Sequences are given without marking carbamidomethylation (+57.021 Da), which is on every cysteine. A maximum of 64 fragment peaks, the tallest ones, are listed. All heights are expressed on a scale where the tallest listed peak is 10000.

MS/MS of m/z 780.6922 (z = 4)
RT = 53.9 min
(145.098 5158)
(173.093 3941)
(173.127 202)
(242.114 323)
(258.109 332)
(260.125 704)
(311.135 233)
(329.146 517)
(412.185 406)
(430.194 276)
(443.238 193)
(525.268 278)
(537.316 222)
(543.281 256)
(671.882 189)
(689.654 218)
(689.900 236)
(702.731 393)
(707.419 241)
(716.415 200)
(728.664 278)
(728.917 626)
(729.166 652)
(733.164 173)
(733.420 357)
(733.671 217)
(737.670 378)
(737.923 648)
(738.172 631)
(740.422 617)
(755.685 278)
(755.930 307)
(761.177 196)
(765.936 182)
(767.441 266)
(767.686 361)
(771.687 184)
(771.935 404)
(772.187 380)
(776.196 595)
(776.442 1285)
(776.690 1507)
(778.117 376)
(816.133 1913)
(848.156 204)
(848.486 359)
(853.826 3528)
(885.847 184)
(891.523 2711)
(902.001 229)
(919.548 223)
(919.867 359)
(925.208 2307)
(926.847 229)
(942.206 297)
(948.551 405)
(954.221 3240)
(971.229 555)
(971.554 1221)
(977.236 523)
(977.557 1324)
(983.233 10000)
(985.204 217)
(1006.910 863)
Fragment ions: y4 = 443.238 | y11²⁺ = 671.882 | y15²⁺ = 902.001 | y17³⁺ = 702.731 | y18³⁺ = 740.422 | y19³⁺ = 778.117 | y20³⁺ = 816.133 | y21³⁺ = 853.826 | y22³⁺ = 891.523 | y23³⁺ = 925.208 | y24³⁺ = 954.221 | y25³⁺ = 983.233 | y25⁴⁺ = 737.670 | y26³⁺ = 1006.910 | b2 = 173.093 | b3 = 260.125 | y16-NH3²⁺ = 971.554 | b3-H2O = 242.114 | b4-H2O = 329.146 | b5-H2O = 430.194 | b6-H2O = 543.281 | a2 = 145.098 | precursor-H2O⁴⁺ = 776.196 | precursor-NH3⁴⁺ = 776.442 | y25⁴⁺+i = 737.923 | y25⁴⁺+2i = 738.172 | precursor-NH3⁴⁺+i = 776.690
Hits:
* TASSTLLNILFRFGQKHRLKFAFPNGR (0.99)
Formula: C144H227N43O35 | Calculated mass: 3118.7305 Da | Mass error: +3.0 ppm | Intensity explained: 78% | Stretches of unproven order: F11-R12, F13-K16, H17-F23, P24-R27

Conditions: The analysed material came from Homo sapiens. The protein sample was treated with trypsin for digestion. The fragmentation method was HCD.